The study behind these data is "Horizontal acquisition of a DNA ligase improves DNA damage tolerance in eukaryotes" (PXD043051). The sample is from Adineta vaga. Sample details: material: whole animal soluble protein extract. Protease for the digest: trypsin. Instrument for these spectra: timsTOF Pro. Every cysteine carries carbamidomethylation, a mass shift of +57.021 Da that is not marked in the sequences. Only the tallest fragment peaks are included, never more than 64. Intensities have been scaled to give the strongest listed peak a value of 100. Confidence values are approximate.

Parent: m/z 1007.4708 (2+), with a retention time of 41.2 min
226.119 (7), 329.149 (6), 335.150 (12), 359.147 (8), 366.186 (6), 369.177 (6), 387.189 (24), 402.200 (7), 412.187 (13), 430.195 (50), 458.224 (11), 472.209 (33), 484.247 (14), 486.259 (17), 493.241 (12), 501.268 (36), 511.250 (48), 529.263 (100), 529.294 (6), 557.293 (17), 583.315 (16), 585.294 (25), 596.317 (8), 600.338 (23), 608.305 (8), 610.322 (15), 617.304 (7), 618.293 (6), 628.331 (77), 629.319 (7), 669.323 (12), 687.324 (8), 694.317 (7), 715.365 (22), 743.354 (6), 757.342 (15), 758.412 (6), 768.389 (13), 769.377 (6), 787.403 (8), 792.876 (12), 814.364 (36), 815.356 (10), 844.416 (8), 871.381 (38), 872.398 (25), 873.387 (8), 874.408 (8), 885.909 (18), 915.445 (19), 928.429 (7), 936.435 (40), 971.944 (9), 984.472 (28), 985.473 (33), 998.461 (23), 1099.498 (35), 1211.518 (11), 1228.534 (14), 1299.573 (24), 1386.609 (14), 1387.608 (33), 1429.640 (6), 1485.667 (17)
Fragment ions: y2 +CR 335.150 | y3 +H 472.209 | y4 +L 585.294 | y6 +GD 757.342 | y7 +G 814.364 | y8 +G 871.381 | y9 +L 984.472 | y10 +D 1099.498 | y11 +E 1228.534 | y12 +A 1299.573 | y13 +S 1386.609 | y14 +V 1485.667 | y15(2+) +V 792.876 | y17(2+) +GE 885.909 | y18(2+) +T 936.435 | y19(2+) +A 971.944 | b5 430.195 | b6 +V 529.263 | b7 +V 628.331 | b8 +S 715.365 | b10 +AE 915.445 | b16 1429.640 | y11-17 1211.518 | b3-18 226.119 | b5-18 412.187 | b6-18 511.250 | b7-18 610.322 | b9-18 768.389 | a5 402.200 | a6 501.268 | a7 600.338 | parent-18(2+) 998.461 | int TGEV 387.189 | y9 isotope 985.473
Call: AATGEVVSAEDLGGGDLHCR (confidence 0.99)
Elemental formula: C81H132N26O32S | Precursor mass error: +2.4 ppm | Bond coverage: 16 of 19